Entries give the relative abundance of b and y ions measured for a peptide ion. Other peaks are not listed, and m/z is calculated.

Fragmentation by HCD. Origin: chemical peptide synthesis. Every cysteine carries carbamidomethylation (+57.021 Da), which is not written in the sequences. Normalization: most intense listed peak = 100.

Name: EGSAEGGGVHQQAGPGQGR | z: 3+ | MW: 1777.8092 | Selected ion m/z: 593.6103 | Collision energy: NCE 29
# mass/charge, Height, annotation
175.119, 1, y_1
187.071, 2, b_2
232.140, 1, y_2
257.640, 2, y_5²⁺
274.103, 4, b_3
286.151, 1, y_6²⁺
321.670, 1, y_7²⁺
345.140, 2, b_4
417.220, 1, y_4
449.728, 1, y_9²⁺
474.183, 2, b_5
514.273, 4, y_5
518.258, 7, y_10²⁺
567.792, 2, y_11²⁺
569.250, 1, b_12²⁺
571.295, 7, y_6
596.302, 5, y_12²⁺
624.813, 13, y_13²⁺
642.332, 4, y_7
653.324, 100, y_14²⁺
717.845, 39, y_15²⁺
753.364, 14, y_16²⁺
770.390, 2, y_8
796.880, 7, y_17²⁺
825.391, 3, y_18²⁺
898.449, 2, y_9
1035.508, 1, y_10

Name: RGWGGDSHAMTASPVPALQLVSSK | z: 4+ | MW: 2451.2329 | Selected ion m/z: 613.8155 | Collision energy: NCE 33
# mass/charge, Height, annotation
147.113, 34, y_1
234.145, 7, y_2
321.177, 11, y_3
420.245, 20, y_4
427.189, 16, b_8²⁺
462.707, 47, b_9²⁺
471.785, 99, y_9²⁺
528.227, 35, b_10²⁺
533.329, 10, y_5
578.751, 40, b_11²⁺
608.661, 8, y_18³⁺
629.279, 9, b_6
657.786, 100, b_13²⁺
661.388, 23, y_6
706.312, 15, b_14²⁺
755.846, 27, b_15²⁺
774.472, 27, y_7
845.509, 24, y_8
942.562, 95, y_9

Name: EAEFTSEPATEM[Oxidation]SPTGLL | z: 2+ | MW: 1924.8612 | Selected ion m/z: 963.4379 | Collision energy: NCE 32
# mass/charge, Height, annotation
201.087, 61, b_2
245.186, 26, y_2
330.130, 83, b_3
477.198, 25, b_4
500.308, 100, y_5
578.246, 26, b_5
587.340, 33, y_6
665.278, 14, b_6
734.375, 17, y_7
794.320, 15, b_7
1132.555, 80, y_11